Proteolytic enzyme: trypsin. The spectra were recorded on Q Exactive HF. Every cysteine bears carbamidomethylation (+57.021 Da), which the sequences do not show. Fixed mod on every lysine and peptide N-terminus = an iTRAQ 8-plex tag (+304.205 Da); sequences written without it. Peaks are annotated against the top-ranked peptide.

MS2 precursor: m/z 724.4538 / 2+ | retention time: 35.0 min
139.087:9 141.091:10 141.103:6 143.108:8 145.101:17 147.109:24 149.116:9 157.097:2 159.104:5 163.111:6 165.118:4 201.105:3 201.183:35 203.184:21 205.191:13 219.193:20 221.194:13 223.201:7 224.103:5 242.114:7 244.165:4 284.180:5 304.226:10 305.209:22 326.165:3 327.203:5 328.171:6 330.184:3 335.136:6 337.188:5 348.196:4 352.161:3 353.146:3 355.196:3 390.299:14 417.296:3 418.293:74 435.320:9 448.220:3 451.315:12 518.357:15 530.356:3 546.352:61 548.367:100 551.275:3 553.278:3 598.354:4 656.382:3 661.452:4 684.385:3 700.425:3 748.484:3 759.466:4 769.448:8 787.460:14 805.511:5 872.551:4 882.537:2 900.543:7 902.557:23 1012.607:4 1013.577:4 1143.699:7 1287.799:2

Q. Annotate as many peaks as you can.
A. 224.10 int. PGS-H2O | 242.11 int. PGS | 305.21 intact tag | 355.20 int. PGSI | 390.30 a1 | 418.29 b1 | 451.32 y1 | 518.36 a2 | 530.36 y2-H2O | 546.35 b2 | 548.37 y2 | 661.45 y3 | 700.43 b4 | 748.48 y4 | 759.47 a5 | 769.45 b5-H2O | 787.46 b5 | 805.51 y5 | 872.55 a6 | 882.54 b6-H2O | 900.54 b6 | 902.56 y6 | 1012.61 y7-H2O

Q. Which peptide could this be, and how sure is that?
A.
- LQPGSIPK [high, 99%]

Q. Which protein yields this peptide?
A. Calponin (A0A8C2Y0E9), residues 111 to 118 (not unique: other genes encoding it, 5).